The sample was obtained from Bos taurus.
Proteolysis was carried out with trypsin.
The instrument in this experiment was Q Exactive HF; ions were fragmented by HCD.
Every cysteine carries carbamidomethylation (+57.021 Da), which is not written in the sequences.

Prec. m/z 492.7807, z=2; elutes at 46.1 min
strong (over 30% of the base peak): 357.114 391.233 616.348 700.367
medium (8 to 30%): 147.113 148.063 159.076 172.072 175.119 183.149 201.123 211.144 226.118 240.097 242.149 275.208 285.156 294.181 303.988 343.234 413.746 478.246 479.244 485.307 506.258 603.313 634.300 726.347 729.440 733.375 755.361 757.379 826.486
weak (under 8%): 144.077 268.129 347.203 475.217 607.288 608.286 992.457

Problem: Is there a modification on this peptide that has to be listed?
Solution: No reportable modification.

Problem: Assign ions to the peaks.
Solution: y1 = 147.113 | b2 = 159.076 | y3 = 343.234 | y8(2+) = 413.746 | y5 = 485.307 | y6 = 616.348 | y8 = 826.486

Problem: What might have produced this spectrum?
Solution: SAPLMAAPVK (prob. 99%)
Probable co-eluting peptide: NGLPPPDFK, charge 2, m/z 492.76; its peaks: b2 = 172.072 | b3 = 285.156 | y2 = 294.181 | y4 = 506.258 | y5 = 603.313 | y6 = 700.367